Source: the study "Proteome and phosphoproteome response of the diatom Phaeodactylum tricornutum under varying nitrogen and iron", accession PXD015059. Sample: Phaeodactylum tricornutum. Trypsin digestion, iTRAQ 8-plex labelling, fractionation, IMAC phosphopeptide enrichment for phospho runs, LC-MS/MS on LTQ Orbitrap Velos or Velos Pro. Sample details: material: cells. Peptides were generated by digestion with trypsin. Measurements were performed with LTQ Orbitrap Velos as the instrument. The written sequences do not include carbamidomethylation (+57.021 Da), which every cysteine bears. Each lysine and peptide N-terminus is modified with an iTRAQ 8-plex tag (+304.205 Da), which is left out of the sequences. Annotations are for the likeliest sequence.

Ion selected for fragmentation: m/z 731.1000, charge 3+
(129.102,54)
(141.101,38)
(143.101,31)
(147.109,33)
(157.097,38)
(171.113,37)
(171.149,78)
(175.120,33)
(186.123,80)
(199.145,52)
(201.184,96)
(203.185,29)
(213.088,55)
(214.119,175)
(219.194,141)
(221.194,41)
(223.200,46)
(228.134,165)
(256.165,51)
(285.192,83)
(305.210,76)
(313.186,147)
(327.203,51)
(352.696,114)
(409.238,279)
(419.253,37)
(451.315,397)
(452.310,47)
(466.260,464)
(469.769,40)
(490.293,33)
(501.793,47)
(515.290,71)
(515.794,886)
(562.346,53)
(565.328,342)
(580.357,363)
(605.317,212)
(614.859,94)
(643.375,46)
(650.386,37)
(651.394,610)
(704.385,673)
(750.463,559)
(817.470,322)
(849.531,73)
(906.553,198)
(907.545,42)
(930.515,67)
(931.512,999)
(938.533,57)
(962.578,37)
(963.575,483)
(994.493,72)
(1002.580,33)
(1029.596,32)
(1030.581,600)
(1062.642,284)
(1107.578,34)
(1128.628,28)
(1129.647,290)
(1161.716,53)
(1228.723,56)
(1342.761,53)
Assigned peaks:
* 451.315 = y1 +K
* 580.357 = y2 +E
* 651.394 = y3 +A
* 750.463 = y4 +V
* 849.531 = y5 +V
* 906.553 = y6 +G
* 963.575 = y7 +G
* 1062.642 = y8 +V
* 1161.716 = y9 +V
* 419.253 = b1 +N
* 490.293 = b2 +A
* 605.317 = b3 +D
* 704.385 = b4 +V
* 817.470 = b5 +I
* 931.512 = b6 +N
* 1030.581 = b7 +V
* 1129.647 = b8 +V
* 1228.723 = b9 +V
* 1342.761 = b11 +GG
* 562.346 = y2-18
* 1002.580 = a7
* 129.102 = internal VG-28
* 157.097 = internal VG
* 171.113 = internal VA
* 171.149 = internal VV-28
* 186.123 = internal NV-28
* 199.145 = internal VV
* 214.119 = internal NV
* 228.134 = internal IN
* 256.165 = internal VVG
* 313.186 = internal NVV
* 327.203 = internal VIN
* 305.210 = intact tag
Peptide call: NADVINVVVGGVVAEK [very high, 99%]
Modifications: only the fixed ones | Monoisotopic mass: 2190.2833 Da | Matched intensity: 68% | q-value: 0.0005 | Protein's organism: Phaeodactylum tricornutum | Neutral mass: 2190.278 Da | Residues whose order the peaks leave open: none